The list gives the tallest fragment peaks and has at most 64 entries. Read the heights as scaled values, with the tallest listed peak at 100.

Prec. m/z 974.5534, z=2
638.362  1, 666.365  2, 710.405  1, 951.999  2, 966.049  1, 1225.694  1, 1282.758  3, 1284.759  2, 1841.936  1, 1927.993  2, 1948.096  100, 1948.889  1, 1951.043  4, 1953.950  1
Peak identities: 1282.758 -> y11 | 710.405 -> y12²⁺ | 666.365 -> b6 | 638.362 -> a6 | 966.049 -> precursor-NH3²⁺ | 1948.096 -> precursor
Top candidate: LSINTHPSQK[Carbamidomethyl]PLSITVR, 35%
Neutral mass: 1947.092 Da

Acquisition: The biological source of the sample is Homo sapiens. Proteolytic enzyme: trypsin. The mass spectrometer was maXis.